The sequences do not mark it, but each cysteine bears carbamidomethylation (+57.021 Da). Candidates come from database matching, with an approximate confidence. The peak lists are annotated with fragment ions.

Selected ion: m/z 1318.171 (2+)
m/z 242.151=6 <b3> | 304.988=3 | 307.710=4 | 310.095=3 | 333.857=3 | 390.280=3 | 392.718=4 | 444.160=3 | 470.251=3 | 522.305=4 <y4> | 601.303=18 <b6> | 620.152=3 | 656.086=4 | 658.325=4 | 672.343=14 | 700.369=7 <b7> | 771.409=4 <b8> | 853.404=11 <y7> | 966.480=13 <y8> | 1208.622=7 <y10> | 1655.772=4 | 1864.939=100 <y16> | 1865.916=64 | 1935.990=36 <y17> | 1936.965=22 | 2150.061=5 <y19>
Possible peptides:
- VAAMLDVAPLSDIMEILSEDTFVR - 90%
Mods: none
Elemental formula: C116H191N27O38S2
Intensity explained: 60%
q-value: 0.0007
From protein: Electron transfer flavoprotein subunit alpha (NEMVEDRAFT_v1g181047, A7RR94)
Protein's organism: Nematostella vectensis
Measured neutral mass: 2634.327 Da
Order taken from the database: V1-A3, M4-L5, P9-M14, E15-I16, S18-D20, T21-R24

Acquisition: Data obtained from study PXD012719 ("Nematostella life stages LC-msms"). The biological material was derived from Nematostella vectensis. The sample was digested using trypsin. Data acquired on Q Exactive. Note that fragments of known charge are reported as if singly charged.